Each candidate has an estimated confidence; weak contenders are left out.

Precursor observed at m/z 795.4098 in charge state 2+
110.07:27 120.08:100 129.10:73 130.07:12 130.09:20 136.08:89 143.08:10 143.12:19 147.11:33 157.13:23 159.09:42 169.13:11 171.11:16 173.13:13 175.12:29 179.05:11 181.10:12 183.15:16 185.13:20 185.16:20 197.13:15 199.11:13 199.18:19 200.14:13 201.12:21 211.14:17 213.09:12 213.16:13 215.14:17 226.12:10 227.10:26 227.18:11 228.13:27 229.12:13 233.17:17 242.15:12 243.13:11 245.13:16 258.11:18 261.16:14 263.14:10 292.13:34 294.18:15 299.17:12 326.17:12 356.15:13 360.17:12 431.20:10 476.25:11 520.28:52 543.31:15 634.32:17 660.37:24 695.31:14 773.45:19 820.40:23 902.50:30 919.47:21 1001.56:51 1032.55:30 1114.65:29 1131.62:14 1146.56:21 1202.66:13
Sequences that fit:
#1 GSGWAVLVWNPEFK: 99%
Modified residues: none
Intensity explained: 32%
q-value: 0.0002
Precursor neutral mass: 1588.805 Da
Peptide ends: one end was not made by the enzyme
Residues the ladder does not order: G1-W4, P11-E12
Peaks accounted for:
imm F: 120.08
y1-H2O: 129.10
y1-NH3: 130.09
y1: 147.11
imm W: 159.09
y2: 294.18
y4: 520.28
y5: 634.32
y6: 820.40
y7: 919.47
y8: 1032.55
y9: 1131.62
y10: 1202.66

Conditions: Digestion enzyme: trypsin. Setup: Orbitrap Exploris 480, HCD.